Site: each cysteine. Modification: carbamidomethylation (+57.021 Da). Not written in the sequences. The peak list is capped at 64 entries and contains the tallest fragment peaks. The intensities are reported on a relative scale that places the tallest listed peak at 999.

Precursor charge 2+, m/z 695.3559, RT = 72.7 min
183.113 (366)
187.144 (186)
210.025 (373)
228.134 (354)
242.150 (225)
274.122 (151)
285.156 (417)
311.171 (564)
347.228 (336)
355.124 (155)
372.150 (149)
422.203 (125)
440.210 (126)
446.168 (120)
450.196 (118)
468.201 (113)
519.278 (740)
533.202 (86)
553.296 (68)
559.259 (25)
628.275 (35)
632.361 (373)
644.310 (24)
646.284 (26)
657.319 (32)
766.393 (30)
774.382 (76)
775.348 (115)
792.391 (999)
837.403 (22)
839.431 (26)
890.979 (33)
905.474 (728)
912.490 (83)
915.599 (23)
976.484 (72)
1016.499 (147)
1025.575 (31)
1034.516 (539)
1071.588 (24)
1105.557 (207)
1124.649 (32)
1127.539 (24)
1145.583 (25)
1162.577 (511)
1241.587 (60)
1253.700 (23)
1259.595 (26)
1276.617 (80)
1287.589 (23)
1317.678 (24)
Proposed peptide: LNGAEICIGDSLK
Probability: 99%
Close rivals: none in contention
Calculated mass: 1388.6970 Da; Error: +0.2 ppm; Species: Salmo salar
Annotated peaks:
228.134: b2
274.122: internal-IC
285.156: b3
347.228: y3
372.150: internal-NGAE
446.168: internal-CIGD
519.278: y5
632.361: y6
774.382: y7-18
792.391: y7
905.474: y8
1016.499: y9-18
1034.516: y9
1105.557: y10
1162.577: y11
1259.595: y12-17
1276.617: y12

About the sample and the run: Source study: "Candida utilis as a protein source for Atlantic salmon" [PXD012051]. Sample organism: Salmo salar. Sample details: material: blood plasma. Digestion was done with trypsin. Run on Q Exactive.